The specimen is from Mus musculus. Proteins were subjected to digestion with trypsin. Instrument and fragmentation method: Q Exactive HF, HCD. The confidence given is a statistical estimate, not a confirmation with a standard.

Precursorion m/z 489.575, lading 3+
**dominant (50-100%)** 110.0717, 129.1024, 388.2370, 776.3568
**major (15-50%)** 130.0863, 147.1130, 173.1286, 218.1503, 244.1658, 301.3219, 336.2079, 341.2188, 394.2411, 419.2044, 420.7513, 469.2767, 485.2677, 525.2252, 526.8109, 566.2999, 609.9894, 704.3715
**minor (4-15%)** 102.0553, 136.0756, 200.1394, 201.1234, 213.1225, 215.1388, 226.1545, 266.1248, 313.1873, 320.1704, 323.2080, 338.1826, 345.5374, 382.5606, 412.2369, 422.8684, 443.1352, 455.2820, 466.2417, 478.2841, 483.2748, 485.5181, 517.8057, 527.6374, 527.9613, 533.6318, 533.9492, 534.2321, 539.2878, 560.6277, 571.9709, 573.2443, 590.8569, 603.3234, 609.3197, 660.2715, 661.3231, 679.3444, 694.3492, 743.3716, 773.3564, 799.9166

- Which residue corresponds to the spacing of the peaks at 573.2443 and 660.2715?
  That is a gap of 87.0272, so it matches serine (S) (residue mass 87.0320).

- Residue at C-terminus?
  Lysine, K.

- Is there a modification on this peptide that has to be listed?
  No modification to report.

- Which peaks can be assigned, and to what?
  147.1130 y1, 218.1503 y2, 573.2443 y5, 660.2715 y6, 773.3564 y7, 422.8684 y11³⁺, 201.1234 b2, 338.1826 b3, 466.2417 b4, 694.3492 b6, 129.1024 y1-H2O, 130.0863 y1-NH3, 200.1394 y2-H2O, 320.1704 b3-H2O, 173.1286 a2, 102.0553 Imm-E, 110.0717 Imm-H

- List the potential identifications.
  SLHQVEISHCDAK (prob. 0.99)